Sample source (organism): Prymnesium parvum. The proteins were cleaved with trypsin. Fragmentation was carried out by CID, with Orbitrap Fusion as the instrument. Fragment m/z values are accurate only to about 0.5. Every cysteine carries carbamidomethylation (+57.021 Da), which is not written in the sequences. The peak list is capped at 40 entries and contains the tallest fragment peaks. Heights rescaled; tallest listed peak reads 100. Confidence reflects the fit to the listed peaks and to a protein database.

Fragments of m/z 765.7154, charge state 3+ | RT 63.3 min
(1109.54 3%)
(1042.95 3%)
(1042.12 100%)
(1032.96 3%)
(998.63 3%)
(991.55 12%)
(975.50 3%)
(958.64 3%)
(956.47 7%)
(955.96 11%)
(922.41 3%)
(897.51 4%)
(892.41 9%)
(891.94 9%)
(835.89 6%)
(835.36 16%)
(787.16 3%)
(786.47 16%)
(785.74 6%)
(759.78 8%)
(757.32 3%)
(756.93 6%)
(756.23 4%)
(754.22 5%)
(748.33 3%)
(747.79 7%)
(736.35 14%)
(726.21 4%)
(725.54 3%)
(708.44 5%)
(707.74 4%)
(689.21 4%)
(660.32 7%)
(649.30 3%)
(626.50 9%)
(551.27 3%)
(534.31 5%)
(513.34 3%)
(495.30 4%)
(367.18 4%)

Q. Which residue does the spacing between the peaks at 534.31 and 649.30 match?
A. gap=114.99; residue=aspartate (D); residue mass=115.03

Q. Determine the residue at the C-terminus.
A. Lysine, symbol K.

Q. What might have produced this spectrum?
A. IVTAQIVNHPLEDESDASQTK - near certain, 99%

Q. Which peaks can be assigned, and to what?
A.
367.18: b4-H2O
495.30: b5-H2O
513.34: b5
534.31: y5
626.50: b6
649.30: y6
660.32: y12++
708.44: b7-NH3
725.54: b7
736.35: y7
835.36: y15++
891.94: y16++
955.96: y17++
958.64: b9-H2O
991.55: y18++
1042.12: y19++
1109.54: y10

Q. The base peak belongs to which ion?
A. The signal at m/z 1042.12 is annotated y19++: the last 19 residues (TAQIVNHPLEDESDASQTK), charge 2+.

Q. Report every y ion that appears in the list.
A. y5, y6, y7, y10, y12, y15, y16, y17, y18 and y19.